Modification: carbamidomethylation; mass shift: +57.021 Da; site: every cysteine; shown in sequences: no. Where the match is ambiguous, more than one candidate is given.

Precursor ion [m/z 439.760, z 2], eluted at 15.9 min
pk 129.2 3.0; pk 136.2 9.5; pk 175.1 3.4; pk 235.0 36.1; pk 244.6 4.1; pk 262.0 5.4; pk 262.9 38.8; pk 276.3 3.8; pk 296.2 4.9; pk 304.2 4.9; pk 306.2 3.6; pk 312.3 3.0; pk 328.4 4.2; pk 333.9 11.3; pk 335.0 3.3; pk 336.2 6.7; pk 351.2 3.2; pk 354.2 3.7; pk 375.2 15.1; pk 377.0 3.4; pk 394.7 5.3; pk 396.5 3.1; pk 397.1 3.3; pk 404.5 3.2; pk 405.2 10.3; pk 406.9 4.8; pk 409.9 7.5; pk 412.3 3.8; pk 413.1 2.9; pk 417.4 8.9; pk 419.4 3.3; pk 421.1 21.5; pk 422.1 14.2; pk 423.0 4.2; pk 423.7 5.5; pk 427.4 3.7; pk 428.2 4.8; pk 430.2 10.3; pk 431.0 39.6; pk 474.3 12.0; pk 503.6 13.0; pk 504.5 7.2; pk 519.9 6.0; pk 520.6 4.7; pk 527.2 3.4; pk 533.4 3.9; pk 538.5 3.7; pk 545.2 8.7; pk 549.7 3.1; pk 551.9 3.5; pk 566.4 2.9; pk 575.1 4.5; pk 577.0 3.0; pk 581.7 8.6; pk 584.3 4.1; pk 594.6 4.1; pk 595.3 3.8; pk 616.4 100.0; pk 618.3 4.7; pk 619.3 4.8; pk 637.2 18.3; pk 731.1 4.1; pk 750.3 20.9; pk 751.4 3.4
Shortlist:
- YVAAVVTR	high
Modifications: none; Chemical formula: C40H67N11O11; Calculated mass: 877.5022 Da; Bond coverage: 5 of 7; Source protein: Putative YigZ family protein (C8U37_106167, A0A2T5IMK4); Taxon: Trichococcus patagoniensis; Precursor neutral mass: 877.505 Da
What each peak is:
175.1  y1
375.2  y3
474.3  y4
545.2  y5
616.4  y6
262.9  b2
405.2  b4
235.0  a2
306.2  a3
431.0  parent-H2O++

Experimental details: Organism: Trichococcus patagoniensis. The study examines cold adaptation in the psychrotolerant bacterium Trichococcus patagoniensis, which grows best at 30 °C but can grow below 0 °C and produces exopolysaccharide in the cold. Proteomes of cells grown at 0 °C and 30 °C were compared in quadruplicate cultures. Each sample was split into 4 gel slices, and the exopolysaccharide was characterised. Experimental condition: strain: DSM 18806T; material: cells; treatment: growth at 30 °C; extract: French press lysate, in-gel tryptic digest; fraction: gel slice c. Proteolytic enzyme: trypsin. Peptides were fragmented with CID and the spectra were recorded on LTQ Orbitrap. Expect fragment mass errors of up to 0.5 m/z.